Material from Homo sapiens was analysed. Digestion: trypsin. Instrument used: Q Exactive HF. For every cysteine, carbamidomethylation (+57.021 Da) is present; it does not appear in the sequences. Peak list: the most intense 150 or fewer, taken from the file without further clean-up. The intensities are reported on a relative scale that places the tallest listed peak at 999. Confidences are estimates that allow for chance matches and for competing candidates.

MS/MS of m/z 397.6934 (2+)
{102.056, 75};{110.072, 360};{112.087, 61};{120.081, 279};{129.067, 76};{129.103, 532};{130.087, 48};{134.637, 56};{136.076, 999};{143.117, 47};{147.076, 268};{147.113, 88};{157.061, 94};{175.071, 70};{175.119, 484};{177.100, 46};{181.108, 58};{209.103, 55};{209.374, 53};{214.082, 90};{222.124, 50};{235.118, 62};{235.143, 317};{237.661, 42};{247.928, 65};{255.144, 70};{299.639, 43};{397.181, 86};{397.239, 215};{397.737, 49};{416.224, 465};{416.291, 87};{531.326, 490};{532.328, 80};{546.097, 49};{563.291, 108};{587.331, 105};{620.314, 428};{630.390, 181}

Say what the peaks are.
112.087 [Imm-R-17]; 120.081 [Imm-F]; 147.076 [a2]; 157.061 [b2-18]; 175.071 [b2]; 175.119 [y1]; 214.082 [b3-18]; 255.144 [y2-17]; 416.224 [y4]; 563.291 [y5]; 620.314 [y6]

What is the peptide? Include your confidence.
#1 SSGFGSPR, confident, 98%